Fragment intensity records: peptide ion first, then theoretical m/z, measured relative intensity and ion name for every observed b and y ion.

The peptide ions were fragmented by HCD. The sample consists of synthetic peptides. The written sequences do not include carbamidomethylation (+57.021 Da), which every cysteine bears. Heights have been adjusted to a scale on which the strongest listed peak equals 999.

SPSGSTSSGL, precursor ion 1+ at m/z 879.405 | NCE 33
185.092,654 = b2;189.123,235 = y2;272.124,446 = b3
276.155,324 = y3;329.146,999 = b4;363.187,163 = y4
416.178,487 = b5;464.235,197 = y5;517.225,245 = b6
748.311,141 = b9;792.373,735 = y9

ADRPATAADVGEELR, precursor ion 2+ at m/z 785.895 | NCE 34
175.119,510 = y1;187.071,151 = b2;288.203,743 = y2
342.177,12 = b7^2;343.172,799 = b3;377.696,11 = b8^2
417.246,203 = y3;435.209,45 = b9^2;440.225,18 = b4
484.743,29 = b10^2;511.262,35 = b5;513.254,40 = b11^2
546.288,21 = y4;577.775,13 = b12^2;603.310,104 = y5
612.310,33 = b6;614.812,79 = y12^2;642.297,12 = b13^2
683.347,152 = b7;692.863,968 = y13^2;702.378,999 = y6
750.376,23 = y14^2;754.384,64 = b8;817.405,100 = y7
869.411,737 = b9;888.442,127 = y8;959.479,156 = y9
968.480,86 = b10;1025.501,73 = b11;1060.527,152 = y10
1131.564,82 = y11;1154.544,140 = b12;1228.617,590 = y12
1283.586,238 = b13;1396.670,37 = b14

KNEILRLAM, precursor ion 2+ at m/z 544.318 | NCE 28
150.058,66 = y1;221.095,32 = y2;243.145,78 = b2
334.180,15 = y3;372.188,64 = b3;377.732,50 = b6^2
434.274,62 = b7^2;469.793,343 = b8^2;485.272,58 = b4
490.281,97 = y4;598.356,32 = b5;603.365,206 = y5
716.449,208 = y6;754.457,19 = b6;845.491,399 = y7
867.541,22 = b7;938.578,27 = b8;959.534,999 = y8

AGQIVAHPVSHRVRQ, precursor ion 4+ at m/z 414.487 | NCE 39
129.066,212 = b2;147.076,49 = y1;257.124,41 = b3
279.677,5 = y4^2;303.178,58 = y2;326.858,20 = y8^3
348.207,14 = y5^2;372.544,50 = y9^3;391.723,63 = y6^2
396.223,7 = y10^3;402.246,44 = y3;429.246,11 = y11^3
441.257,66 = y7^2;469.277,10 = b5;489.783,999 = y8^2
503.623,8 = b14^3;558.313,165 = y9^2;593.831,250 = y10^2
643.365,154 = y11^2;695.406,12 = y5;699.907,45 = y12^2
782.438,30 = y6;881.506,13 = y7;978.559,134 = y8

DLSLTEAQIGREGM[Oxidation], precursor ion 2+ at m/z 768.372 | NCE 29
166.053,154 = y1;223.075,113 = y2;229.118,312 = b2
316.150,408 = b3;352.117,53 = y3;429.234,73 = b4
508.218,142 = y4;530.282,152 = b5;554.259,65 = y10^2
565.240,999 = y5;610.801,31 = y11^2;654.317,32 = y12^2
659.325,81 = b6;678.324,544 = y6;710.859,14 = y13^2
730.362,109 = b7;806.383,475 = y7;858.420,71 = b8
877.420,656 = y8;971.504,48 = b9;1006.462,464 = y9
1107.510,681 = y10;1184.627,115 = b11;1220.594,84 = y11
1307.626,90 = y12;1313.670,61 = b12;1370.691,48 = b13

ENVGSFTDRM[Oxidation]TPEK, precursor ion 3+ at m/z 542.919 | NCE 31
147.113,67 = y1;244.093,123 = b2;276.155,8 = y2
343.161,8 = b3;373.208,96 = y3;389.200,23 = y6^2
446.713,18 = y7^2;474.256,10 = y4;497.237,89 = y8^2
570.771,167 = y9^2;614.287,285 = y10^2;621.291,22 = y5
634.283,100 = b6;642.798,999 = y11^2;692.332,218 = y12^2
749.354,30 = y13^2;777.392,21 = y6;892.419,10 = y7
993.467,16 = y8;1284.589,2 = y11

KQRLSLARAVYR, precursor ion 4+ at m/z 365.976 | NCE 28
175.119,21 = y1;207.135,2 = b3^2;219.129,2 = y3^2
254.648,2 = y4^2;307.193,3 = b5^2;338.182,28 = y2
363.735,3 = b6^2;368.217,43 = y6^2;399.253,6 = b7^2
402.247,49 = y10^3;413.262,6 = b3;424.759,45 = y7^2
429.595,3 = b11^3;437.251,13 = y3;444.933,999 = y11^3
468.275,71 = y8^2;508.288,20 = y4;524.817,35 = y9^2

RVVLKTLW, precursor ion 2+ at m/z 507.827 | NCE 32
205.097,973 = y1;318.181,217 = y2;349.240,236 = b6^2
355.245,141 = b3;405.782,405 = b7^2;468.329,346 = b4
596.424,999 = b5;697.472,372 = b6;810.556,321 = b7

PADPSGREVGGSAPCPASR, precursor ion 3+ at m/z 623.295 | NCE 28
169.097,164 = b2;284.124,413 = b3;344.166,184 = y6^2
430.241,130 = y4;455.225,63 = b9^2;591.281,191 = b13^2
687.324,268 = y6;719.823,85 = b15^2;744.355,64 = y15^2
792.881,999 = y16^2;850.394,598 = y17^2;885.913,448 = y18^2
1181.555,61 = b13

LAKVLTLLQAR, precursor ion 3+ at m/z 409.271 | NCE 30
175.119,189 = y1;185.128,62 = b2;187.611,4 = y3^2
244.153,85 = y4^2;246.156,235 = y2;313.223,42 = b3
313.715,16 = b6^2;374.215,926 = y3;412.292,105 = b4
487.299,999 = y4;521.343,15 = y9^2;525.376,79 = b5
556.861,7 = y10^2;600.383,284 = y5;626.424,213 = b6
701.430,126 = y6;739.508,128 = b7;814.515,87 = y7
913.583,78 = y8

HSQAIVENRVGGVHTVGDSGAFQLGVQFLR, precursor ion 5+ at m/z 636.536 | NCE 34
175.119,190 = y1;225.098,198 = b2;288.203,60 = y2
353.157,16 = b3;416.756,28 = y7^2;424.194,40 = b4
435.271,179 = y3;495.595,75 = b14^3;518.270,17 = b9^2
529.278,115 = b15^3;537.278,53 = b5;562.301,51 = b16^3
563.330,372 = y4;581.308,50 = b17^3;596.315,17 = b11^2
619.650,191 = b18^3;624.826,27 = b12^2;648.661,133 = b19^3
667.668,608 = b20^3;674.360,88 = b13^2;682.357,123 = y20^3
691.347,621 = b21^3;719.420,999 = y6;740.370,83 = b22^3
742.889,98 = b14^2;783.056,58 = b23^3;793.413,61 = b15^2
805.428,30 = y23^3;832.504,381 = y7;842.948,51 = b16^2
871.458,28 = b17^2;928.972,26 = b18^2;960.562,57 = y8
1000.998,44 = b20^2;1036.517,96 = b21^2;1110.051,34 = b22^2

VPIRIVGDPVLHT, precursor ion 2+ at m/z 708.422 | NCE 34
120.066,9 = y1;197.128,42 = b2;257.124,594 = y2
310.213,22 = b3;341.182,3 = y6^2;370.208,113 = y3
425.761,57 = b8^2;466.314,43 = b4;469.277,7 = y4
474.287,89 = b9^2;523.821,26 = b10^2;566.330,134 = y5
579.398,18 = b5;580.364,8 = b11^2;648.893,45 = b12^2
658.888,11 = y12^2;678.466,19 = b6;681.357,4 = y6
735.488,12 = b7;738.378,9 = y7;837.446,5 = y8
850.515,999 = b8;947.567,50 = b9;950.531,4 = y9
1046.636,206 = b10;1159.720,337 = b11;1316.769,5 = y12